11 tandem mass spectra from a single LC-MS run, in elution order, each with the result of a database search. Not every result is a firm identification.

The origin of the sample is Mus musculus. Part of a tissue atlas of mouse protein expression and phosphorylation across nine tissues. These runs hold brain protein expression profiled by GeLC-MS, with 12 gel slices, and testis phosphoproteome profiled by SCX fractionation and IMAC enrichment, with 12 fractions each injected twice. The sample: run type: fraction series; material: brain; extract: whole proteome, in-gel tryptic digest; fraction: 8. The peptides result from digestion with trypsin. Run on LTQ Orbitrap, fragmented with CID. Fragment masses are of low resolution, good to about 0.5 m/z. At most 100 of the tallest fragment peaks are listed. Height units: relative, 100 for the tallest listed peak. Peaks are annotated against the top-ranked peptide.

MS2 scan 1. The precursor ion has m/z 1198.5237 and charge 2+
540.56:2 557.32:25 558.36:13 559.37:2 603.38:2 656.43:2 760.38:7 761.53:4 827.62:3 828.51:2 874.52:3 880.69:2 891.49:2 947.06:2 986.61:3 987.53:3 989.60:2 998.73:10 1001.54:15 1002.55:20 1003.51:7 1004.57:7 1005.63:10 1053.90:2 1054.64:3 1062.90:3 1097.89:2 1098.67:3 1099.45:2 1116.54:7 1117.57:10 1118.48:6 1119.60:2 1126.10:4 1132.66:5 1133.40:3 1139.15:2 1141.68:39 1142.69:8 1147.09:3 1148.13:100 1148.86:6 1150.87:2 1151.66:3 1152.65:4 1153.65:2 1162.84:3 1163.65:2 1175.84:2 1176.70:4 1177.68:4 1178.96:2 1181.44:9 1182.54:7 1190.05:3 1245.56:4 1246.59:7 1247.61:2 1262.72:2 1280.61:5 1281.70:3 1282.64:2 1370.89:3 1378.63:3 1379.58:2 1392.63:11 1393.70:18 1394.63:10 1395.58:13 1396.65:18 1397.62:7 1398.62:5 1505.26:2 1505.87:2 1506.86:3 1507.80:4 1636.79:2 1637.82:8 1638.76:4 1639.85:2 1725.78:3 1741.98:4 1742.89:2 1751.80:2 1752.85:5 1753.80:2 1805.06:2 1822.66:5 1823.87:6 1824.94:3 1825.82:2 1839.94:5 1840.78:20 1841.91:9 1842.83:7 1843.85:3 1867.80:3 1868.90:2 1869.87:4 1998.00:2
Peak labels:
* 557.32 = y5
* 656.43 = y6
* 1001.54 = y9
* 1116.54 = y10
* 1245.56 = y11
* 1392.63 = y12
* 1636.79 = y14
* 1751.80 = y15
* 760.38 = b7
* 891.49 = b8
* 1004.57 = b9
* 1151.66 = b10
* 1280.61 = b11
* 1395.58 = b12
* 1839.94 = b16
* 986.61 = b9-H2O
* 1378.63 = b12-NH3
* 761.53 = b7 13C
* 1281.70 = b11 13C
* 1379.58 = b12-NH3 13C
Plausible peptides: {"DSAQKDDMIFEDC[+71.0371]GNVPSEPK": 0.90}
Mods: propionamide on C13; Residues whose order the peaks leave open: D1-D6, C13-N15, P17-K21

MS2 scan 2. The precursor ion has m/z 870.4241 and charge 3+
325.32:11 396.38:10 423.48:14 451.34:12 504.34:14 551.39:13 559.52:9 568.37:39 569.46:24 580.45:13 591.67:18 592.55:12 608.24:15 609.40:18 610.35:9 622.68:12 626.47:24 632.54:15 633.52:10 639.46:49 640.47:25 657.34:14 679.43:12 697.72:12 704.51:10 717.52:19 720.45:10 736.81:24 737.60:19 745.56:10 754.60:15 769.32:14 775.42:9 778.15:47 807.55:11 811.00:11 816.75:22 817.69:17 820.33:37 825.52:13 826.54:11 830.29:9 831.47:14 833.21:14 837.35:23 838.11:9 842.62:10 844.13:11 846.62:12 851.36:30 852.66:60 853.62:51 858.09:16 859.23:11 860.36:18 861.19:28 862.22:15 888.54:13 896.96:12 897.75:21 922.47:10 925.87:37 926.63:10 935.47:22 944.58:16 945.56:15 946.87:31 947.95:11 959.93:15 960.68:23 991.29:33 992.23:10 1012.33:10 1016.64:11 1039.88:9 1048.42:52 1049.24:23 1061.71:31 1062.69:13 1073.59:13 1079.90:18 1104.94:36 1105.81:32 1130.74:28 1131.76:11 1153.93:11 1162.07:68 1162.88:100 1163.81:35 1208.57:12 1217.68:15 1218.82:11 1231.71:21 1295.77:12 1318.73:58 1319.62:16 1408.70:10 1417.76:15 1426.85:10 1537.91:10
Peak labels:
* 451.34 = y3
* 580.45 = y4
* 717.52 = y5
* 925.87 = y15(2+)
* 991.29 = y16(2+)
* 1048.42 = y17(2+)
* 1104.94 = y18(2+)
* 1162.88 = y19(2+)
* 551.39 = b9(2+)
* 1426.85 = b12
* 897.75 = b15(2+)
* 946.87 = b16(2+)
* 1079.90 = b18(2+)
* 833.21 = y13(2+) or b14(2+)
* 888.54 = b7 or b15-H2O(2+)
Plausible peptides: {"VWDLNMEGRPVETHQ[+0.9840]VHEYLR": 0.35, "VWDLNMEGR[+0.9840]PVETHQVHEYLR": 0.35, "VWDLNMEGRPVETHQVHEYLR via the M+1 peak": 0.20, "anything else": 0.10}

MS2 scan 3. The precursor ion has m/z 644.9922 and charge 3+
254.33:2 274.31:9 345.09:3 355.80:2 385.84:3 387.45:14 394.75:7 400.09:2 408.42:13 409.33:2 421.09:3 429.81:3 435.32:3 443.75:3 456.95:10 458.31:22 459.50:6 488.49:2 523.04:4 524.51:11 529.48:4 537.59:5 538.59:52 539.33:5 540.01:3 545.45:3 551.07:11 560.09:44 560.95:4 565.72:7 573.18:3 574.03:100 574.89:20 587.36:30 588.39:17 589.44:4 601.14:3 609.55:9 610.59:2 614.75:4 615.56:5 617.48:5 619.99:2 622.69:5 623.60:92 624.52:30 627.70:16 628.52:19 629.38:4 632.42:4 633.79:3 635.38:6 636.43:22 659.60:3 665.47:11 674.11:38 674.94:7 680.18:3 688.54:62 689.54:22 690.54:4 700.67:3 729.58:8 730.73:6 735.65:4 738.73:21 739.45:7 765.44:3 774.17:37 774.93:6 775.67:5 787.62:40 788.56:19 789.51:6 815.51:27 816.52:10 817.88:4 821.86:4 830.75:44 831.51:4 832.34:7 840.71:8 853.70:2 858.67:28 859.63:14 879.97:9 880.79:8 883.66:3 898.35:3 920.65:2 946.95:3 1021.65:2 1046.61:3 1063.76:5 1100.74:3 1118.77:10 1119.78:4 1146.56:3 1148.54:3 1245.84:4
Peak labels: no ion series assigned
Plausible peptides: not identified

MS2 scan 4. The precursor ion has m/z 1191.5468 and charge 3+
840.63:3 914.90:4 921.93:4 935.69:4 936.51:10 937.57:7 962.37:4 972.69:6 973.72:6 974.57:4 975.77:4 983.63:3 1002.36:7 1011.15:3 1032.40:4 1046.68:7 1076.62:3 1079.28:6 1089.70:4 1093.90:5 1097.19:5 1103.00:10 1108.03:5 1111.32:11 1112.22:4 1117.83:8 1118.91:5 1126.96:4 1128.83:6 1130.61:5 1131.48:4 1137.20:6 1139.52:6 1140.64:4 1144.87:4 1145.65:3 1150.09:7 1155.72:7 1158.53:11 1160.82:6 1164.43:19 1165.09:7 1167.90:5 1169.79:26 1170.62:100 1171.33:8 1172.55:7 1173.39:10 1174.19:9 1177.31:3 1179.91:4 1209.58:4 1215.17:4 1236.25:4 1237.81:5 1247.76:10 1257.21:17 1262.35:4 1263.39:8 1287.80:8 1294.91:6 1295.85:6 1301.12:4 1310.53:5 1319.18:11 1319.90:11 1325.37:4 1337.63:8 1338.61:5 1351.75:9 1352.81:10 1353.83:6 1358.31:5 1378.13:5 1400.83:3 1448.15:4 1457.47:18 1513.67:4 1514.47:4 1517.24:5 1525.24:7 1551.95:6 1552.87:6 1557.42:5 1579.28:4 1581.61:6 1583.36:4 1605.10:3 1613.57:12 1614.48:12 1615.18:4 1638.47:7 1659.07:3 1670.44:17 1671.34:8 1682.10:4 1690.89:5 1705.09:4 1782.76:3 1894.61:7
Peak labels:
* 935.69 = y9
* 1237.81 = y13
* 1351.75 = y15
* 1551.95 = y17
* 1319.18 = y26(2+)
* 936.51 = b7
* 1209.58 = b9
* 1111.32 = b18(2+)
* 1247.76 = b22(2+)
* 1613.57 = b30(2+)
* 1670.44 = b31(2+)
* 937.57 = b7 13C
* 1552.87 = y17 13C
Plausible peptides: {"KEC[+57.0215]ENC[+57.0215]DC[+57.0215]LQ[+0.9840]GFQLTHSLGGGTGSGM[+15.9949]GTLLISK": 0.40, "KEC[+57.0215]ENC[+57.0215]DC[+57.0215]LQGFQLTHSLGGGTGSGM[+15.9949]GTLLISK via the M+1 peak": 0.15, "KEC[+57.0215]ENC[+57.0215]DC[+57.0215]LQGFQ[+0.9840]LTHSLGGGTGSGM[+15.9949]GTLLISK": 0.15, "KEC[+57.0215]EN[+0.9840]C[+57.0215]DC[+57.0215]LQGFQLTHSLGGGTGSGM[+15.9949]GTLLISK": 0.05, "anything else": 0.25}

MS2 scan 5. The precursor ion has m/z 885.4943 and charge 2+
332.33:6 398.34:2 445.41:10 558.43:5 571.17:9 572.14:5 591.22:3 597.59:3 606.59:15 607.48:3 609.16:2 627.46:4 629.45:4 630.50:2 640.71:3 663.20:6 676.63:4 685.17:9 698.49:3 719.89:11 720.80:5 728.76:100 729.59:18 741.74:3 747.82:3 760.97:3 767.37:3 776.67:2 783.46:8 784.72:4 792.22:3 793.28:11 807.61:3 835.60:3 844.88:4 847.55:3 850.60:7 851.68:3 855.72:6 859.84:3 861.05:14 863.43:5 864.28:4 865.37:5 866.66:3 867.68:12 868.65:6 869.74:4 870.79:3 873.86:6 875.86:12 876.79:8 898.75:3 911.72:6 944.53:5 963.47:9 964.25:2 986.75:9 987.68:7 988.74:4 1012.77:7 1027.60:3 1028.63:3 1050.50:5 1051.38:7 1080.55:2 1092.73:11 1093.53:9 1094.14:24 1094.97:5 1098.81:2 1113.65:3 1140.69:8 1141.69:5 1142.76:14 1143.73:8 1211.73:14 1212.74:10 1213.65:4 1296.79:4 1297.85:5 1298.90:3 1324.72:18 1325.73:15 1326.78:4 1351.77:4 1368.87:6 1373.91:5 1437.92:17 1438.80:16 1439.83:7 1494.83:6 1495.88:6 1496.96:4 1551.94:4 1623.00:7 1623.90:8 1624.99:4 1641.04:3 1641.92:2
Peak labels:
* 332.33 = y4
* 558.43 = y6
* 629.45 = y7
* 986.75 = y10
* 1142.76 = y11
* 1368.87 = y13
* 685.17 = y13(2+)
* 728.76 = y14(2+)
* 793.28 = y15(2+)
* 627.46 = b6
* 783.46 = b7
* 1027.60 = b9
* 1140.69 = b10
* 571.17 = b10(2+)
* 1211.73 = b11
* 606.59 = b11(2+)
* 1324.72 = b12
* 1437.92 = b13
* 1494.83 = b14
* 1551.94 = b15
* 1623.00 = b16
* 863.43 = b8-NH3
* 1296.79 = a12
* 445.41 = y5 or y9(2+)
* 875.86 = precursor-H2O(2+)
* 1028.63 = b9 13C
* 1141.69 = b10 13C
* 1143.73 = y11 13C
* 1212.74 = b11 13C
* 1325.73 = b12 13C
* 1438.80 = b13 13C
* 1495.88 = b14 13C
* 1623.90 = b16 13C
Plausible peptides: {"ALESPERPFLAILGGAK via the M+1 peak": 0.55, "ALESPER[+0.9840]PFLAILGGAK": 0.05, "anything else": 0.40}

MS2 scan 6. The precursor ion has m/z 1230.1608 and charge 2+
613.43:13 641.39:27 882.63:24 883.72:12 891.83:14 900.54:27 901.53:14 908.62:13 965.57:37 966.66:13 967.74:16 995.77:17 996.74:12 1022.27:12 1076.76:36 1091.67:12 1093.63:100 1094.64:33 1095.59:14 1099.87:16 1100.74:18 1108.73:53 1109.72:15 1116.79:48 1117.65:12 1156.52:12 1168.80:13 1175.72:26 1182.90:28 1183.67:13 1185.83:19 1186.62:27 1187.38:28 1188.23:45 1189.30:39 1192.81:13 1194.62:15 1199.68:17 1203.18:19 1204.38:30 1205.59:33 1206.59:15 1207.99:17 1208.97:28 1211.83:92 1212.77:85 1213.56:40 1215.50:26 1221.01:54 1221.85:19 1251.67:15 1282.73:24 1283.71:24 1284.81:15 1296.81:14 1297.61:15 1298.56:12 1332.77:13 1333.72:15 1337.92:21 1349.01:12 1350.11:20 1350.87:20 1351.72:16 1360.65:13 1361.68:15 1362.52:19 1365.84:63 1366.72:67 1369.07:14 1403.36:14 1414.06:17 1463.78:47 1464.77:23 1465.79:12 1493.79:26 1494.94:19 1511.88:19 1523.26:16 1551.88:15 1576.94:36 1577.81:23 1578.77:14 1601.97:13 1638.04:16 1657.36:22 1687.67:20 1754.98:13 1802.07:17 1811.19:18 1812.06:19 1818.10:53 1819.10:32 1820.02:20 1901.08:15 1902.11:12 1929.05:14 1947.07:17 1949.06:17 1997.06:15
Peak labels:
* 908.62 = y8
* 965.57 = y9
* 1093.63 = y10
* 1350.87 = y12
* 1463.78 = y13
* 1576.94 = y14
* 641.39 = b5
* 1109.72 = b9
* 1366.72 = b11
* 1551.88 = b13
* 1802.07 = b15
* 1901.08 = b16
* 1205.59 = y11-NH3
* 1333.72 = y12-NH3
* 1091.67 = b9-H2O
* 613.43 = a5
* 1221.01 = precursor-H2O(2+)
* 966.66 = y9 13C
* 1094.64 = y10 13C
* 1206.59 = y11-NH3 13C
* 1351.72 = y12 13C
* 1464.77 = y13 13C
* 1577.81 = y14 13C
* 1902.11 = b16 13C
Plausible peptides: {"LLREELQ[+0.9840]LLQEQGSYVGEVVR": 0.35, "LLREELQLLQEQGSYVGEVVR via the M+1 peak": 0.20, "LLREELQLLQEQ[+0.9840]GSYVGEVVR": 0.15, "LLREELQLLQ[+0.9840]EQGSYVGEVVR": 0.10, "anything else": 0.20}

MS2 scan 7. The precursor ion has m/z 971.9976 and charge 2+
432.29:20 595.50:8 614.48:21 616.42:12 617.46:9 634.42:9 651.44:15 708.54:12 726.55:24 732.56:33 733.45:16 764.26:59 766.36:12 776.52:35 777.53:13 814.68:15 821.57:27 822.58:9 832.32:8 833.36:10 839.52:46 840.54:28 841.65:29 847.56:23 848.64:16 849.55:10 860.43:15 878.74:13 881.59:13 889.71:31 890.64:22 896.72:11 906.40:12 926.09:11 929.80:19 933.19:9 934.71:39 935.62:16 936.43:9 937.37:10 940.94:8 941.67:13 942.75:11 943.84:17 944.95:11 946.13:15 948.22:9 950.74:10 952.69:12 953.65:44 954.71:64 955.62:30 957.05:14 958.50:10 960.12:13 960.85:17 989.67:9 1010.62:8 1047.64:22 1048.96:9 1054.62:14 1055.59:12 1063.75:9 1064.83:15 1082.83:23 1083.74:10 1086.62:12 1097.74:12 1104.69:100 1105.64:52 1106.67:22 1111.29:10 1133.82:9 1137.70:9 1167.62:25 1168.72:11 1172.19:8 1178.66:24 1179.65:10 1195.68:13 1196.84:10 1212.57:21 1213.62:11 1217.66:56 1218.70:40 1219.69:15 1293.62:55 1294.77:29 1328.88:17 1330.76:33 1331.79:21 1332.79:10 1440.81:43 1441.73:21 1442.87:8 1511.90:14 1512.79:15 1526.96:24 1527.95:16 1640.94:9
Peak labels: no ion series assigned
Plausible peptides: none found

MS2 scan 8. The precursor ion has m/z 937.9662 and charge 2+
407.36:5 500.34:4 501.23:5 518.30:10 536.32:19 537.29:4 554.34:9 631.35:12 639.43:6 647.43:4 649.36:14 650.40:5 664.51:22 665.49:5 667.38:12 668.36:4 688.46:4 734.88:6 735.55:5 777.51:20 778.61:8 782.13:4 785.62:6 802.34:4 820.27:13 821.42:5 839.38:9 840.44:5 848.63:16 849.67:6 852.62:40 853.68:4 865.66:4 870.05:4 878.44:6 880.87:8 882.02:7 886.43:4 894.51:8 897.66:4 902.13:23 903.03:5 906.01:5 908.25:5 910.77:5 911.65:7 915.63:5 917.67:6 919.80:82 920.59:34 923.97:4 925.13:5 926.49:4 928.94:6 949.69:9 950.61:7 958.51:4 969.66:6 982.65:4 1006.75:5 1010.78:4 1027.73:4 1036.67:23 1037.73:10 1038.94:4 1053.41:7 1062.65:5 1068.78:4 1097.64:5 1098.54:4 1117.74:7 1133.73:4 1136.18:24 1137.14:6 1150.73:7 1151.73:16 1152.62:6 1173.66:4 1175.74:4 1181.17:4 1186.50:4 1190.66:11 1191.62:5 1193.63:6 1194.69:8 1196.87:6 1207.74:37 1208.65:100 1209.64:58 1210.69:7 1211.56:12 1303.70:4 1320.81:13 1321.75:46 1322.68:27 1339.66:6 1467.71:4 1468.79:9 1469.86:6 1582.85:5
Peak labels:
* 407.36 = y3
* 664.51 = y5
* 777.51 = y6
* 848.63 = y7
* 949.69 = y8
* 1036.67 = y9
* 1151.73 = y10
* 1208.65 = y11
* 1321.75 = y12
* 1468.79 = y13
* 554.34 = b5
* 667.38 = b6
* 839.38 = b8
* 926.49 = b9
* 1098.54 = b11
* 1211.56 = b12
* 1339.66 = b13
* 518.30 = y4-H2O
* 647.43 = y5-NH3
* 1133.73 = y10-H2O
* 1190.66 = y11-H2O
* 1303.70 = y12-H2O
* 649.36 = b6-H2O
* 1193.63 = b12-H2O
* 1194.69 = b12-NH3
* 639.43 = a6
* 536.32 = b5-H2O or y4
* 650.40 = b6-H2O 13C
* 665.49 = y5 13C
* 668.36 = b6 13C
* 778.61 = y6 13C
* 840.44 = b8 13C
* 849.67 = y7 13C
* 950.61 = y8 13C
* 1037.73 = y9 13C
* 1152.62 = y10 13C
* 1209.64 = y11 13C
* 1469.86 = y13 13C
Plausible peptides: {"M[+15.9949]ASTFIGN[+0.9840]STAIQELFK": 0.98}
Mods: oxidation on M1 and deamidation on N8; Residues whose order the peaks leave open: M1-T4, L15-K17

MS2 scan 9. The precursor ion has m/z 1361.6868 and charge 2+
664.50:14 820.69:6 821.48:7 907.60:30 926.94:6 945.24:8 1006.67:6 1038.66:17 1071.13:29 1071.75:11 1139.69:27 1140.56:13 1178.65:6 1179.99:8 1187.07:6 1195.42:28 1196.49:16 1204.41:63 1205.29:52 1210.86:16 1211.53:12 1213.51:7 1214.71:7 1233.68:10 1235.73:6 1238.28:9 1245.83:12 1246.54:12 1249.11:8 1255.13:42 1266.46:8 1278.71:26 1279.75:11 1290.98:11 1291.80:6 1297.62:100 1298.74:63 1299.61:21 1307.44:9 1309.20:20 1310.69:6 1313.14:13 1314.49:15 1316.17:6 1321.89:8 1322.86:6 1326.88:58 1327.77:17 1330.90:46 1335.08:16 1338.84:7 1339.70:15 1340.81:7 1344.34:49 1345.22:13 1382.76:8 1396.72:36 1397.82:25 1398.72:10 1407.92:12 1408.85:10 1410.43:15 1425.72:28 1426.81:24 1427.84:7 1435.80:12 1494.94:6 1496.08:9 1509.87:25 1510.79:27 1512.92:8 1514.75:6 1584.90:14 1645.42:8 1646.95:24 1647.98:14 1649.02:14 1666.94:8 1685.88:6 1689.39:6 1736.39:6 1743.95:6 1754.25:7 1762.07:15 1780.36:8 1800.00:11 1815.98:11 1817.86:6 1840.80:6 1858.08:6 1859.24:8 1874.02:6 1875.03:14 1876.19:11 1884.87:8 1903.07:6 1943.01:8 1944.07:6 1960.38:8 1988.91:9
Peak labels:
* 664.50 = y5
* 820.69 = y7
* 907.60 = y8
* 1038.66 = y9
* 1139.69 = y10
* 1297.62 = y12
* 1396.72 = y13
* 1509.87 = y14
* 1646.95 = y15
* 1874.02 = y17
* 1204.41 = y22(2+)
* 1326.88 = b12
* 1425.72 = b13
* 1512.92 = b14
* 1815.98 = b17
* 1903.07 = b18
* 1743.95 = y16-NH3
* 1407.92 = b13-H2O
* 1494.94 = b14-H2O
* 1666.94 = b16-H2O
* 1943.01 = b19-NH3
* 821.48 = a8
* 1875.03 = a18
* 1140.56 = y10 13C
* 1298.74 = y12 13C
* 1327.77 = b12 13C
* 1397.82 = y13 13C
* 1426.81 = b13 13C
* 1510.79 = y14 13C
* 1647.98 = y15 13C
* 1944.07 = b19-NH3 13C
Plausible peptides: {"LTTPTYGDLNHLVSATMSGVTTC[+57.0215]LR[+14.0157]": 0.85, "anything else": 0.15}
Mods: carbamidomethylation on C23 and methylation on R25; Residues whose order the peaks leave open: L1-T3, P4-D8, L9-N10, G19-V20, T21-R25

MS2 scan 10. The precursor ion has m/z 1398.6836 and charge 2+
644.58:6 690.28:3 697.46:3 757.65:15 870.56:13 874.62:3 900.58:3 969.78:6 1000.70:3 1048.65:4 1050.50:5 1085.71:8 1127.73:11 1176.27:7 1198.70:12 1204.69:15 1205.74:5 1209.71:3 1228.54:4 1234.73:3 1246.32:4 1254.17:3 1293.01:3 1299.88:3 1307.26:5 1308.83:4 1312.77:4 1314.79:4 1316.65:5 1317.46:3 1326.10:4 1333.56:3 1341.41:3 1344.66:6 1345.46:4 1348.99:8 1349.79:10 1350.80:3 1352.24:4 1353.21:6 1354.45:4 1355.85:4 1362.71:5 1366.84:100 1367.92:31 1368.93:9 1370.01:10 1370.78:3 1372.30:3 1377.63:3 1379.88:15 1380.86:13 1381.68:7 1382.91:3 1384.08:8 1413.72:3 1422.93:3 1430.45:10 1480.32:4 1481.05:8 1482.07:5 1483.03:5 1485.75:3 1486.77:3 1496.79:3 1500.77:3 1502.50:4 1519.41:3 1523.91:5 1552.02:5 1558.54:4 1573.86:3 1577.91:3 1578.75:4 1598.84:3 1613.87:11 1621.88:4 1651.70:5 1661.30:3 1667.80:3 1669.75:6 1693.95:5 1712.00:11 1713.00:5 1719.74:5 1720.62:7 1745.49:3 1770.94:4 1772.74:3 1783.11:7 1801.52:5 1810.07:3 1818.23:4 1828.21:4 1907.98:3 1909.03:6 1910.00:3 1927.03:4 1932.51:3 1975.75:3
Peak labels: no ion series assigned
Plausible peptides: unassigned

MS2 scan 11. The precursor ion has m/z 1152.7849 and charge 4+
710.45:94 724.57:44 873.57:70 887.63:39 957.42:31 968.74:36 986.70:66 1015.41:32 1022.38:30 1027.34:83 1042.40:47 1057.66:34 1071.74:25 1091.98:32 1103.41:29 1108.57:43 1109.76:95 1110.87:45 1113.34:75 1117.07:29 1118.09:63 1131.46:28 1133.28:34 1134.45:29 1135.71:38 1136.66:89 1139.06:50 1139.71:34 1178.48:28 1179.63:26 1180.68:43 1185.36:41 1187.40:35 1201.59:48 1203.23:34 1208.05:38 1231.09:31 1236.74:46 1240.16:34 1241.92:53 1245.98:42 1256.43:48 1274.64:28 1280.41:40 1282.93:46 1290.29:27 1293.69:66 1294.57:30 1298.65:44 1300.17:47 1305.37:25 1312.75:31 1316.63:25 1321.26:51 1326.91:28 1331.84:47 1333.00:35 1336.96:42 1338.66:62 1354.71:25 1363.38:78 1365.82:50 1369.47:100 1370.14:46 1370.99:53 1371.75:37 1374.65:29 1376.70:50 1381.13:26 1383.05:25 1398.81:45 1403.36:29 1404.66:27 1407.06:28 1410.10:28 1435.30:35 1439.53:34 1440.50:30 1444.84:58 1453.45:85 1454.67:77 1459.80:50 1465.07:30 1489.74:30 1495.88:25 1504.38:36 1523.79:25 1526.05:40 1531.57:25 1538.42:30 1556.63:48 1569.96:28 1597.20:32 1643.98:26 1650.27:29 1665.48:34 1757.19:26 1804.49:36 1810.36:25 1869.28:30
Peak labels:
* 710.45 = y5
* 873.57 = y6
* 986.70 = y7
* 1057.66 = y8
* 1293.69 = y32(3+)
* 1597.20 = b28(2+)
* 1531.57 = b27-H2O(2+)
Plausible peptides: {"VSDTVVEPYNATLSIHQLVENTDETYC[+57.0215]IDNEALYDIC[+57.0215]FR via the M+1 peak": 0.15, "VSDTVVEPYNATLSIHQLVEN[+0.9840]TDETYC[+57.0215]IDNEALYDIC[+57.0215]FR": 0.15, "VSDTVVEPYN[+0.9840]ATLSIHQLVENTDETYC[+57.0215]IDNEALYDIC[+57.0215]FR": 0.05, "VSDTVVEPYNATLSIHQLVENTDETYC[+57.0215]IDN[+0.9840]EALYDIC[+57.0215]FR": 0.05, "anything else": 0.60}